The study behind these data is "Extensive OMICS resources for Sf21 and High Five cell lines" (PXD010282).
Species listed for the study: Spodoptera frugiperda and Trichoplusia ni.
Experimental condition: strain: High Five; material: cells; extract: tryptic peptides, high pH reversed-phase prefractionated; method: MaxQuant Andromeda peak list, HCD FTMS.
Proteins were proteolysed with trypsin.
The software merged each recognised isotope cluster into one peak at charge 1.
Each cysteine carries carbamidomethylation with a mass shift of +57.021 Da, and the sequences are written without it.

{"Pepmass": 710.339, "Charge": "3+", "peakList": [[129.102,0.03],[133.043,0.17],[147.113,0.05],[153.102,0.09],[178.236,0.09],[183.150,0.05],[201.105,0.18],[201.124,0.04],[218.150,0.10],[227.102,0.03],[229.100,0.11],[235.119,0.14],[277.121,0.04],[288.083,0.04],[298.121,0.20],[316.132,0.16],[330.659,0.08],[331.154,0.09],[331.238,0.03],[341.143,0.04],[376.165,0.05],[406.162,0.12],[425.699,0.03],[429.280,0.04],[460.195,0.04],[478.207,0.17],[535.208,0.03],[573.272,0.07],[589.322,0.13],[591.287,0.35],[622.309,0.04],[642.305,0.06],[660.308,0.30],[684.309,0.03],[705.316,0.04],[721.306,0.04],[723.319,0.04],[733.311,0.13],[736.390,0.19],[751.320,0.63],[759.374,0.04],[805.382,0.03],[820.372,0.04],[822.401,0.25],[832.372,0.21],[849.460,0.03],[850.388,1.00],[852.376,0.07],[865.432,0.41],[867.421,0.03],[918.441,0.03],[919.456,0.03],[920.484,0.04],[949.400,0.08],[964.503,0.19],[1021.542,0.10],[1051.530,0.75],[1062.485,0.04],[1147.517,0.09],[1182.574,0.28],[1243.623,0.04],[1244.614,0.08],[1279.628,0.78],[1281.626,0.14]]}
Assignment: HPNEICVPMSVEFEEIAK - possible; alternatively HPNEICVPMSVEFEELAK - unlikely
Measured neutral mass: 2127.995 Da
Interpreted peaks under the best match: y1-H2O = 129.102 | immonium C(cam) = 133.043 | y1 = 147.113 | int(PM-CO) = 201.105 | y2-NH3 = 201.124 | y2 = 218.150 | int(PM) = 229.100 | b2 = 235.119 | int(EF) = 277.121 | int(PMS-H2O) = 298.121 | int(PMS) = 316.132 | b3-H2O = 331.154 | y3 = 331.238 | b6^2 = 376.165 | int(EFE) = 406.162 | b7^2 = 425.699 | b4-H2O = 460.195 | b4 = 478.207 | int(EFEE) = 535.208 | b5-H2O = 573.272 | y5 = 589.322 | b5 = 591.287 | b6-H2O = 733.311 | y6 = 736.390 | b6 = 751.320 | b7-H2O = 832.372 | b7 = 850.388 | y7 = 865.432 | y8 = 964.503 | y9 = 1051.530 | b10-H2O = 1147.517 | y10 = 1182.574 | y11 = 1279.628